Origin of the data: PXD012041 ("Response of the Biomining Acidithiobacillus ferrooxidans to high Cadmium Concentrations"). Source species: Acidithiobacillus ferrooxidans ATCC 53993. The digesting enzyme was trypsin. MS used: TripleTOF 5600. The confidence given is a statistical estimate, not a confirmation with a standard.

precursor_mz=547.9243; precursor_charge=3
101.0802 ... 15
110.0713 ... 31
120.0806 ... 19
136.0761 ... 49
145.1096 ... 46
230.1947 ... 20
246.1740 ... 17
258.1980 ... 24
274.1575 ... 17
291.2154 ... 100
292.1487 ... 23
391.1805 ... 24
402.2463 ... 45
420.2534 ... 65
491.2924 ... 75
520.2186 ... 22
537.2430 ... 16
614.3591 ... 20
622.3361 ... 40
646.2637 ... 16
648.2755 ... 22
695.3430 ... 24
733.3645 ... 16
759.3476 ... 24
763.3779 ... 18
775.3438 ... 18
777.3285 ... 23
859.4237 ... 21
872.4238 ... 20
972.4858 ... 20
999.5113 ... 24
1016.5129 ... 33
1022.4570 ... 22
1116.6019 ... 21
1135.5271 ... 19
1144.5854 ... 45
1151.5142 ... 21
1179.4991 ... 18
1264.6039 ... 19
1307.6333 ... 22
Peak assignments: 695.34 y5, 391.18 b2, 520.22 b3, 648.28 b4, 777.33 b5, 120.08 imm F, 145.11 cleaved tag
Proposed peptide: [+144.1021]-MDEQEAVFMIER (90%)
Mods: an iTRAQ 4-plex tag on the N-terminus
Mass error: -9.1 ppm
Matched intensity: 16%
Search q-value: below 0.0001
Protein: Protein-export protein SecB (secB, B5EKH2)
Species: Acidithiobacillus ferrooxidans
Measured neutral mass: 1640.751 Da
Stretches of unproven order: M1-D2, A6-V7, F8-R12